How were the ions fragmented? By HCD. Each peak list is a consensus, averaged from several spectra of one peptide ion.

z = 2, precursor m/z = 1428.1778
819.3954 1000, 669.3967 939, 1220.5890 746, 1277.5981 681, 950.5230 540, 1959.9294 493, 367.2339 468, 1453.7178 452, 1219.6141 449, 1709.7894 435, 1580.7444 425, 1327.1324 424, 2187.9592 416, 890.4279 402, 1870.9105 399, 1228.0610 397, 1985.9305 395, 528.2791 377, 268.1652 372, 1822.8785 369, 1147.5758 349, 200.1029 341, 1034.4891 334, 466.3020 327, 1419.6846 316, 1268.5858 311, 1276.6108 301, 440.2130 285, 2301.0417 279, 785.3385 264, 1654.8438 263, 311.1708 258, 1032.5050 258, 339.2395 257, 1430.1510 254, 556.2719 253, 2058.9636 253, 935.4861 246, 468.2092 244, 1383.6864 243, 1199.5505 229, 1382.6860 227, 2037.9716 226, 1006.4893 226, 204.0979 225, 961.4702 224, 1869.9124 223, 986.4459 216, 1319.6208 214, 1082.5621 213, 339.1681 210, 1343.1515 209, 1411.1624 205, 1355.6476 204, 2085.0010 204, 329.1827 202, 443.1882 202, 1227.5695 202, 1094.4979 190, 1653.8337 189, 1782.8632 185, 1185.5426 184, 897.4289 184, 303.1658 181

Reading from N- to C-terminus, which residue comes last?
Q = glutamine.

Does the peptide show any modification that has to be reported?
Negative.

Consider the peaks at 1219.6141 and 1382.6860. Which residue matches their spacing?
The observed gap, 163.0719, agrees with the residue mass of tyrosine (Y), 163.0633.

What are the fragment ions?
204.10 → y2+
303.17 → y3+
669.40 → y7+
935.49 → y9+
1082.56 → y10+
1219.61 → y11+
1382.69 → y12+
1453.72 → y13+
1653.83 → y15+
1782.86 → y16+
1869.91 → y17+
200.10 → b2+
443.19 → b5+
556.27 → b6+
986.45 → b10+
1227.57 → b23++
1319.62 → y25-H2O++
1268.59 → b24-NH3++
528.28 → a6+
268.17 → int. PLG
367.23 → int. PLGV
466.30 → int. PLGVV
1228.06 → b23++ isotope
1383.69 → y12+ isotope
1654.84 → y15+ isotope
1870.91 → y17+ isotope

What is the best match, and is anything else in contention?
AQEGGISEVDSETVAYHFHEPLGVVGQ
Conf.: very high

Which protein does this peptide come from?
Aldehyde dehydrogenase B (aldB, P37685), residues 140 to 166.

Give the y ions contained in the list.
y2, y3, y7, y9, y10, y11, y12, y13, y15, y16 and y17.